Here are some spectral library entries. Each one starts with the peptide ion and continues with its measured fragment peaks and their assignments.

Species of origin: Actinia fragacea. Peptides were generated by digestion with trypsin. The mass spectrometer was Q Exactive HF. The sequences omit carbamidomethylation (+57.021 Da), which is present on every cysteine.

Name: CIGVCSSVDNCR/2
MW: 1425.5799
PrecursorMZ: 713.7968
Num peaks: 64
101.071 8
108.232 4
120.081 9
129.102 22
130.086 4
131.433 3
133.043 13 a1
136.075 7
143.903 3
147.112 9
155.117 4
158.599 4
162.729 4
175.118 8 y1
190.679 3
209.102 8
211.132 14
225.122 4
229.100 4
233.164 8
242.149 5
246.126 100 a2
258.974 4
274.122 24 b2
276.100 23
308.171 5
314.115 4
331.142 47 b3
357.699 3
372.166 9
389.246 4
402.214 8
404.192 6
449.190 14 y3
486.207 14
486.240 8
511.515 3
515.275 4
515.776 13
544.350 4
553.224 4
564.216 11 y4
568.319 4
571.297 9
599.292 25
600.810 4
649.278 5
649.338 54
663.282 4 y5
664.292 5
750.314 14 y6
837.347 27 y7
974.301 3
980.351 6 y8-NH3
997.265 4
997.379 60 y8
1030.552 5
1085.526 4
1088.570 4
1096.443 9 y9
1136.448 6 y10-NH3
1153.330 4
1153.470 78 y10
1200.616 17
Est. probability: 99%